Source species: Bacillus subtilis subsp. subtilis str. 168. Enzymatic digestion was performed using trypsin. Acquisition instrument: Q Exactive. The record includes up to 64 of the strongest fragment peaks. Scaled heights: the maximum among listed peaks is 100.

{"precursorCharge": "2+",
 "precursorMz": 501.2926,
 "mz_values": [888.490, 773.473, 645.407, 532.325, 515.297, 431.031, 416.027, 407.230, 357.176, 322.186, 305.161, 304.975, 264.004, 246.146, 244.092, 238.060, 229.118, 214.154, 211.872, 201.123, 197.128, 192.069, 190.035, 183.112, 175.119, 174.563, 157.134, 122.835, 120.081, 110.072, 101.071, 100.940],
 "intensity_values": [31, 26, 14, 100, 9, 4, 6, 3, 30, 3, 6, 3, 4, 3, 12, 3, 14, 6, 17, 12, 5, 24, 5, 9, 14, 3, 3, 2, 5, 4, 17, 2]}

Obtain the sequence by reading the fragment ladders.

The 2+ precursor at m/z 501.2926 corresponds to a neutral mass of 1000.571 Da.

In the y series, reading runs from the C-terminus and begins at water plus a proton (19.018):
y1 175.119: +156.101 = R
y2 322.186: +147.067 = F
y4 532.325: +210.139 = a gap consistent with L/I + P
y5 645.407: +113.082 = L/I
y6 773.473: +128.066 = Q
y7 888.490: +115.017 = D
Step from the last y ion to MH+: 113.09 = L/I

b series, N-terminal residue first, counted from a proton (1.007):
b2 229.118: +228.111 = a gap consistent with D + L/I, or E + V, or M + P
b3 357.176: +128.058 = Q

What the steps support is LDQL[210.139]FR; they leave the rest open. Leu and Ile weigh the same, so both are written L.

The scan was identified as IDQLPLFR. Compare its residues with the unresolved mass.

- PL: calculated 210.137, observed 210.139
Whole peptide: calculated 1000.571 Da, measured 1000.571.

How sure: almost certain
Ions assigned:
  101.071 imm. Q
  120.081 imm. F
  175.119 y1
  201.123 a2
  229.118 b2
  244.092 internal DQ
  305.161 y2-NH3
  322.186 y2
  357.176 b3
  515.297 y4-NH3
  532.325 y4
  645.407 y5
  773.473 y6
  888.490 y7